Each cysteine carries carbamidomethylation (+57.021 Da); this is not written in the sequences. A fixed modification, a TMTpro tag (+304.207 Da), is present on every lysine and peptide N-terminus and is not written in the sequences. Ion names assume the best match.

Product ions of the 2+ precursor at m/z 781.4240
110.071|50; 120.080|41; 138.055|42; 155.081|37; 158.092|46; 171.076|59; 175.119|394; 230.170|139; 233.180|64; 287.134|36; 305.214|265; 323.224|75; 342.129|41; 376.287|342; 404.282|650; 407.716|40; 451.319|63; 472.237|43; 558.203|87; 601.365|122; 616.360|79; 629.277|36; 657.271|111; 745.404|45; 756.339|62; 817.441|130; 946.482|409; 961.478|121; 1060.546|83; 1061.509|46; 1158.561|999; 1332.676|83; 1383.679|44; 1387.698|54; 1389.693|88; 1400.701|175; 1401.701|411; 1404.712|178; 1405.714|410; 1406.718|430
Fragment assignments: 175.12 y1, 601.37 y5, 817.44 y7, 946.48 y8, 1061.51 y9, 1158.56 y10, 404.28 b1, 616.36 b3, 745.40 b4, 961.48 b6, 1060.55 b7, 158.09 y1-NH3, 287.13 y2-NH3, 376.29 a1, 342.13 internal-PDE, 558.20 internal-PDESE, 657.27 internal-PDESEV, 305.21 cleaved tag
Hits:
  VPDESEVVVER | 99%
Mods: only the fixed ones; Elemental formula: C61[13C]7H113N15[15N]2O24; Monoisotopic mass: 1560.8320 Da; Mass error: +0.9 ppm; Explained intensity: 60%; Backbone bonds with an ion: 7 of 10; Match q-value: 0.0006; Protein: Protein-glutamine gamma-glutamyltransferase E (TGM3, Q08188); Residues: 578-588; Observed mass: 1560.833 Da; Residues the ladder does not order: S5-E6, V8-E10

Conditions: Sampled organism(s): Homo sapiens. Enzyme: trypsin. Instrument: Orbitrap Exploris 480 (fragmentation by HCD).